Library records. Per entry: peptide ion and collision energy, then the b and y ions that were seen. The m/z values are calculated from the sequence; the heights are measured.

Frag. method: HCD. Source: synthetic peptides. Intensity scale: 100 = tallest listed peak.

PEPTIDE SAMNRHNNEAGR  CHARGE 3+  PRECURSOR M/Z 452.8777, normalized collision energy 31
159.08  14.0 "b2", 175.12  5.0 "y1"
232.14  4.0 "y2", 303.18  14.0 "y3"
349.16  6.0 "b6++", 399.19  4.0 "y7++"
406.19  7.0 "b7++", 432.22  9.0 "y4"
463.21  6.0 "b8++", 477.24  8.0 "y8++"
527.73  4.0 "b9++", 534.26  38.0 "y9++"
546.26  13.0 "y5", 560.26  5.0 "b5"
591.76  15.0 "b11++", 599.78  100.0 "y10++"
635.30  21.0 "y11++", 660.31  11.0 "y6"
697.32  6.0 "b6", 797.36  5.0 "y7"

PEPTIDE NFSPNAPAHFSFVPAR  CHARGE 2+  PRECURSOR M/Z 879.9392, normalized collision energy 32
175.12  10.0 "y1", 262.12  39.0 "b2"
343.21  41.0 "y3", 349.15  15.0 "b3"
442.28  8.0 "y4", 446.20  2.0 "b4"
480.76  10.0 "y8++", 564.80  17.0 "y10++"
589.35  5.0 "y5", 600.32  16.0 "y11++"
631.28  5.0 "b6", 657.34  5.0 "y12++"
676.38  23.0 "y6", 705.87  59.0 "y13++"
749.38  22.0 "y14++", 822.92  3.0 "y15++"
823.45  28.0 "y7", 936.43  2.0 "b9"
960.51  18.0 "y8", 1031.54  9.0 "y9"
1083.50  1.0 "b10", 1128.59  100.0 "y10"
1199.63  15.0 "y11", 1313.67  11.0 "y12"
1317.60  2.0 "b12", 1410.73  48.0 "y13"
1416.67  4.0 "b13", 1497.76  10.0 "y14"

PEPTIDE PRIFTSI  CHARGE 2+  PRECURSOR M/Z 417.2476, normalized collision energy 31
132.10  100.0 "y1", 219.13  61.0 "y2"
254.16  47.0 "b2", 320.18  8.0 "y3"
367.25  23.0 "b3", 514.31  59.0 "b4"
615.36  45.0 "b5", 702.39  51.0 "b6"

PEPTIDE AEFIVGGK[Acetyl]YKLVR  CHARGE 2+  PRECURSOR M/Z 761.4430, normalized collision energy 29
175.12  7.0 "y1", 201.09  19.0 "b2"
274.19  3.0 "y2", 348.16  61.0 "b3"
387.27  6.0 "y3", 453.28  1.0 "y7++"
461.24  24.0 "b4", 481.79  11.0 "y8++"
515.37  3.0 "y4", 531.33  27.0 "y9++"
560.31  5.0 "b5", 587.87  19.0 "y10++"
661.40  38.0 "y11++", 678.43  6.0 "y5"
725.92  5.0 "y12++", 844.46  2.0 "b8"
848.54  3.0 "y6", 905.56  17.0 "y7"
962.58  100.0 "y8", 1007.52  1.0 "b9"
1061.65  71.0 "y9", 1174.73  12.0 "y10"
1248.70  2.0 "b11", 1321.80  5.0 "y11"
1347.77  2.0 "b12"

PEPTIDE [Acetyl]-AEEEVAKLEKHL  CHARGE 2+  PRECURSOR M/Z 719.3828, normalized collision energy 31
243.10  36.0 "b2", 269.16  100.0 "y2"
372.14  59.0 "b3", 397.26  20.0 "y3"
419.76  3.0 "y7++", 469.30  8.0 "y8++"
501.18  78.0 "b4", 526.30  13.0 "y4"
533.82  11.0 "y9++", 598.34  17.0 "y10++"
600.25  35.0 "b5", 639.38  20.0 "y5"
653.84  26.0 "b11++", 671.29  12.0 "b6"
767.48  23.0 "y6", 838.51  49.0 "y7"
912.47  15.0 "b8", 937.58  25.0 "y8"
1041.51  20.0 "b9", 1066.63  15.0 "y9"
1169.60  20.0 "b10", 1195.67  7.0 "y10"
1324.71  2.0 "y11"

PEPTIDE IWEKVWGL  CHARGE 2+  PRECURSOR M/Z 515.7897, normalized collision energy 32
132.10  26.0 "y1", 189.12  30.0 "y2"
300.17  31.0 "b2", 375.20  24.0 "y3"
429.21  4.0 "b3", 450.24  4.0 "b7++"
459.25  5.0 "y7++", 474.27  7.0 "y4"
557.31  3.0 "b4", 602.37  35.0 "y5"
656.38  12.0 "b5", 731.41  100.0 "y6"
842.46  3.0 "b6", 899.48  10.0 "b7"
917.49  55.0 "y7"

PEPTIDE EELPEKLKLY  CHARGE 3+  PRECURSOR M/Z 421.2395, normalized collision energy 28
182.08  5.0 "y1", 295.17  3.0 "y2"
397.24  2.0 "y6++", 423.26  3.0 "y3"
445.77  100.0 "y7++", 502.31  11.0 "y8++"
536.34  2.0 "y4", 664.44  5.0 "y5"
793.48  3.0 "y6", 890.53  2.0 "y7"

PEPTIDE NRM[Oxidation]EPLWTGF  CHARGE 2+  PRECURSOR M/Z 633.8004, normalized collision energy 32
166.09  100.0 "y1", 223.11  49.0 "y2"
271.15  5.0 "b2", 322.64  13.0 "b5++"
324.16  31.0 "y3", 379.19  6.0 "b6++"
418.19  3.0 "b3", 472.23  18.0 "b7++"
510.23  8.0 "y4", 522.75  10.0 "b8++"
547.23  31.0 "b4", 644.28  7.0 "b5"
720.37  3.0 "y6", 757.37  99.0 "b6"
943.45  59.0 "b7", 1044.49  12.0 "b8"
1101.51  8.0 "b9"

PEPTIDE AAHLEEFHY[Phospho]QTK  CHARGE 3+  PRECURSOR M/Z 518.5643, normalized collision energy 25
143.08  10.8 "b2", 147.11  18.9 "y1"
280.14  32.4 "b3", 378.66  18.9 "y5++"
452.19  56.7 "y6++", 468.22  13.5 "b8++"
516.71  5.4 "y7++", 581.23  27.0 "y8++"
619.25  29.7 "y4", 637.78  100.0 "y9++"
651.31  24.3 "b6", 653.77  13.5 "b10++"
706.31  73.0 "y10++", 741.82  8.1 "y11++"
798.38  8.1 "b7"

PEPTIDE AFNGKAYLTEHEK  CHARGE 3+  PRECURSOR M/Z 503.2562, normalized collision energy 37
147.11  38.0 "y1", 207.11  6.0 "y3++"
219.11  26.0 "b2", 276.16  21.0 "y2"
413.21  74.0 "y3", 518.27  8.0 "b5"
542.26  25.0 "y4", 559.80  5.0 "y9++"
588.31  9.0 "y10++", 589.31  18.0 "b6"
643.30  88.0 "y5", 645.33  8.0 "y11++"
752.37  7.0 "b7", 756.39  52.0 "y6"
919.45  65.0 "y7", 990.49  100.0 "y8"

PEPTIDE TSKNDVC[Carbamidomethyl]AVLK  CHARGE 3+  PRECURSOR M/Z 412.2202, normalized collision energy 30
147.11  47.0 "y1", 189.09  8.0 "b2"
260.20  59.0 "y2", 273.63  24.0 "b5++"
295.67  11.0 "y5++", 317.18  5.0 "b3"
359.27  26.0 "y3", 430.30  46.0 "y4"
431.22  8.0 "b4", 523.79  10.0 "y9++"
546.25  88.0 "b5", 567.30  13.0 "y10++"
590.33  100.0 "y5", 645.32  13.0 "b6"
689.40  9.0 "y6", 804.43  8.0 "y7"
876.39  2.0 "b8", 918.47  26.0 "y8"

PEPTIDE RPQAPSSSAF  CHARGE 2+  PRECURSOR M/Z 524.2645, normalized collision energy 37
166.09  100.0 "y1", 237.12  20.0 "y2"
254.16  9.0 "b2", 275.66  12.0 "b5++"
319.17  9.0 "b6++", 382.22  9.0 "b3"
406.21  2.0 "b8++", 453.26  51.0 "b4"
595.27  2.0 "y6", 637.34  22.0 "b6"
724.37  20.0 "b7", 811.41  52.0 "b8"
882.44  37.0 "b9"